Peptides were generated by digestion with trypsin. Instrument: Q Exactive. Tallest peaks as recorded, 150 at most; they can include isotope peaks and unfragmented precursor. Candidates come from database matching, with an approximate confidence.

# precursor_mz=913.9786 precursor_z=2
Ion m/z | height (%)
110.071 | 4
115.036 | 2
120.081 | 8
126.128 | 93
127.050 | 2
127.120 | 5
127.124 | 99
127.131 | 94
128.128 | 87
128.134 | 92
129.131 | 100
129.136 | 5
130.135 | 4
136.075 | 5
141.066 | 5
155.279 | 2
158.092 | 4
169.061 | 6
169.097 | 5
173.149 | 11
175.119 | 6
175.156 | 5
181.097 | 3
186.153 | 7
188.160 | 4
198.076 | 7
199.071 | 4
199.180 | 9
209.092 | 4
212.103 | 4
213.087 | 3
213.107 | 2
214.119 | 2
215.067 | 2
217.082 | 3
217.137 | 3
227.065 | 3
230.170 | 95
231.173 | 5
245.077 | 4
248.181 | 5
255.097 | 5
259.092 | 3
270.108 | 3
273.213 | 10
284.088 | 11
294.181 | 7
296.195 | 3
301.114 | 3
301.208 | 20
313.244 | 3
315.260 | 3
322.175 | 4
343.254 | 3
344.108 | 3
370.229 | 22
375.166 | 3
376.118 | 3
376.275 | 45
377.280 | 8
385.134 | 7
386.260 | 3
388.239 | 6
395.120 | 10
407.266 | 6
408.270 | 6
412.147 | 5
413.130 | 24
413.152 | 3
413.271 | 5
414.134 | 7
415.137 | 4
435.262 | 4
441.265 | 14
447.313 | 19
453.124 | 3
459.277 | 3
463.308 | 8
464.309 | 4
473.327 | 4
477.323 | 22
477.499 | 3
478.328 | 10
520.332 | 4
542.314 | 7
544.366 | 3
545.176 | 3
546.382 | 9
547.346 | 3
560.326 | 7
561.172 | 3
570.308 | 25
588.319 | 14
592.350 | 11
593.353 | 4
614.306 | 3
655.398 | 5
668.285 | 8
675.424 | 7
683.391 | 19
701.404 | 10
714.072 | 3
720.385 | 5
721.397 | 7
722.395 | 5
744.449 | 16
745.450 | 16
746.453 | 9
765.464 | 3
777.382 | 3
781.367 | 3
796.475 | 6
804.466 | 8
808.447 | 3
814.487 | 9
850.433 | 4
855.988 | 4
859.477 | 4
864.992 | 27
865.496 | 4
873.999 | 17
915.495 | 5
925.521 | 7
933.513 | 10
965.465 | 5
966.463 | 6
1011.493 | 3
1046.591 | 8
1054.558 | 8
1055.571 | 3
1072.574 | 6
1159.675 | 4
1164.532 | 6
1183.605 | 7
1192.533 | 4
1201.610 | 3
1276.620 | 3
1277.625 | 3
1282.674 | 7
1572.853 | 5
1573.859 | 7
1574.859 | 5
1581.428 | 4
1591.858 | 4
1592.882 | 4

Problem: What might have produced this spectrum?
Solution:
  [+229.1629]-AS[+79.9663]AELIEEEVAK[+229.1629]: 0.99

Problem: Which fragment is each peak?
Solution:
| m/z | ion |
|---|---|
| 376.275 | y1 |
| 447.313 | y2 |
| 546.382 | y3 |
| 675.424 | y4 |
| 804.466 | y5 |
| 933.513 | y6 |
| 1046.591 | y7 |
| 1159.675 | y8 |
| 301.208 | b1 |
| 668.285 | b4 |
| 781.367 | b5 |
| 370.229 | b2-H3PO4 |
| 441.265 | b3-H3PO4 |
| 570.308 | b4-H3PO4 |
| 683.391 | b5-H3PO4 |
| 796.475 | b6-H3PO4 |
| 925.521 | b7-H3PO4 |
| 1054.558 | b8-H3PO4 |
| 1183.605 | b9-H3PO4 |
| 1282.674 | b10-H3PO4 |
| 273.213 | a1 |
| 864.992 | parent-H3PO4²⁺ |
| 230.170 | whole tag |
| 126.128 | reporter ion |
| 127.120 | reporter ion |
| 127.124 | reporter ion |
| 127.131 | reporter ion |
| 128.128 | reporter ion |
| 128.134 | reporter ion |
| 129.131 | reporter ion |
| 129.136 | reporter ion |
| 130.135 | reporter ion |
| 231.173 | whole tag M+1 |
| 377.280 | y1 M+1 |
| 865.496 | parent-H3PO4²⁺ M+1 |

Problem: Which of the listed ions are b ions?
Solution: b1, b4 and b5.

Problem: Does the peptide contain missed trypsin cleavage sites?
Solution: Zero missed sites.

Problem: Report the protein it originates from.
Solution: Histidine--tRNA ligase, cytoplasmic (HARS1, P12081), residues 26 to 37.

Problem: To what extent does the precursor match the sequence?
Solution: The calculated m/z equals 913.9813; accordingly, the error equals -2.9 ppm.